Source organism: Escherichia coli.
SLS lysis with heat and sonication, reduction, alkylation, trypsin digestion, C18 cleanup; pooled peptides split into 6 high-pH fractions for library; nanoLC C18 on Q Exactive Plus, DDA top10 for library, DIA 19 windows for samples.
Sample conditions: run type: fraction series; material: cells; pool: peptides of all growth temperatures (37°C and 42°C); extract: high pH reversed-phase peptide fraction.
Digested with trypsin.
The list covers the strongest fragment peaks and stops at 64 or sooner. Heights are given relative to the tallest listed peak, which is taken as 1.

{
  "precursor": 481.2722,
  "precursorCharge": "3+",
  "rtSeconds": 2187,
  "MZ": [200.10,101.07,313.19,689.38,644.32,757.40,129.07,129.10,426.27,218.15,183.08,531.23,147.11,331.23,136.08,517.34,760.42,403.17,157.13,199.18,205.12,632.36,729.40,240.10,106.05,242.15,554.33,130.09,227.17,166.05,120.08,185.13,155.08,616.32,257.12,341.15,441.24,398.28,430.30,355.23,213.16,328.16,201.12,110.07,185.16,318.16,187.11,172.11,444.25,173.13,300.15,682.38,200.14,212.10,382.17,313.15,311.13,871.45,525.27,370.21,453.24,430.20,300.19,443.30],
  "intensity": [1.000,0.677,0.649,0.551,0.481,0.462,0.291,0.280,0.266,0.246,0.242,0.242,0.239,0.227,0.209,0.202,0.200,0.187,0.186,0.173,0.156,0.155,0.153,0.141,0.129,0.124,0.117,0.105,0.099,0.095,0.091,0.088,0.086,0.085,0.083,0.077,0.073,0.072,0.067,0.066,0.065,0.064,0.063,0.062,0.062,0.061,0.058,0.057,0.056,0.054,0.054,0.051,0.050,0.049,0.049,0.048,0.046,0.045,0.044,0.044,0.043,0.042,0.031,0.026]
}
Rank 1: AQIIQQAGN(+0.98)SVLAK 0.99
Modifications: deamidation on N9
Chemical formula: C62H108N18O21
Precursor error: +0.8 ppm
Share of listed intensity explained: 68%
Bonds covered: 12 of 13
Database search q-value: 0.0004
Protein match: Flagellin (fliC, P04949)
Protein positions: 471-484
Species: Escherichia coli
Observed mass: 1440.795 Da
Order taken from the database: A1-Q2
Annotated peaks:
101.07 imm. Q
129.07 int(AG)
129.10 y1-H2O
130.09 y1-NH3
147.11 y1
157.13 int(LA-CO)
172.11 a2
183.08 b2-NH3
185.13 int(LA)
185.16 int(VL-CO)
187.11 int(SV)
199.18 int(II-CO)
200.10 b2
200.14 y2-H2O
201.12 y2-NH3
213.16 int(VL)
218.15 y2
227.17 int(II)
242.15 int(QI)
257.12 int(QQ)
313.19 b3
328.16 int(QQA)
331.23 y3
355.23 int(QII)
370.21 int(IQQ)
398.28 a4
426.27 b4
430.30 y4
441.24 int(IQQA)
517.34 y5
554.33 b5
632.36 y6
682.38 b6
689.38 y7
760.42 y8
871.45 y9-NH3